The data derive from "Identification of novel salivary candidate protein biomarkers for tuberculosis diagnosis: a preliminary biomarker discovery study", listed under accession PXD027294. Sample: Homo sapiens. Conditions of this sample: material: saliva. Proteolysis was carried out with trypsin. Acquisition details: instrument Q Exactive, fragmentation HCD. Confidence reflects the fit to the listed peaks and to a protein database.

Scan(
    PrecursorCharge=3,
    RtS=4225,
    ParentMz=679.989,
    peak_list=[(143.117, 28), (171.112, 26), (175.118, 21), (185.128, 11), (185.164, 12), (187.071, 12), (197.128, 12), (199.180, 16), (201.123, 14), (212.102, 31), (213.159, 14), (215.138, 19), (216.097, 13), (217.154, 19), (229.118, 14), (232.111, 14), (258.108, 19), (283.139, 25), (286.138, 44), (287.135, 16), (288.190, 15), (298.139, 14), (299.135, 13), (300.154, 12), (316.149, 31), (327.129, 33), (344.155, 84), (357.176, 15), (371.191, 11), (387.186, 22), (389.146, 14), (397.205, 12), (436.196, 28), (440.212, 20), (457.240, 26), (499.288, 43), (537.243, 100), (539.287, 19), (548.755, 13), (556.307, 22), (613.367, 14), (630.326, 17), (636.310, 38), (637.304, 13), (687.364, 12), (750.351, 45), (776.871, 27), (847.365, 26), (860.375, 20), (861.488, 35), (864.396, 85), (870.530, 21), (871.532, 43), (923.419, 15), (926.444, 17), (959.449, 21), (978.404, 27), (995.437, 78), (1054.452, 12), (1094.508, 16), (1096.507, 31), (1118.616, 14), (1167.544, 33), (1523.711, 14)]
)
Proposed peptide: DGK[Carbamyl]LVVEC[Carbamidomethyl]VMNNVTC[Carbamidomethyl]TR
ID confidence: 85%
Modifications: carbamylation on K3, carbamidomethylation on C8 and carbamidomethylation on C15 | Chemical formula: C81H140N26O29S3 | Calculated mass: 2036.9442 Da | Explained intensity: 47% | Bonds covered: 11 of 16 | Species: Homo sapiens | Measured neutral mass: 2036.945 Da | Stretches of unproven order: D1-K3, V6-C8, C15-T16
What each peak is: 175.12 y1 | 436.20 y3 | 537.24 y4 | 636.31 y5 | 750.35 y6 | 864.40 y7 | 995.44 y8 | 1094.51 y9 | 344.16 b3 | 457.24 b4 | 556.31 b5 | 847.37 y7-NH3 | 978.40 y8-NH3 | 327.13 b3-NH3 | 440.21 b4-NH3 | 926.44 b8-H2O | 923.42 b16-H2O^2+ | 185.16 int(LV-CO) | 201.12 int(VT) | 213.16 int(LV) | 229.12 int(VE) | 389.15 int(VEC[Carbamidomethyl])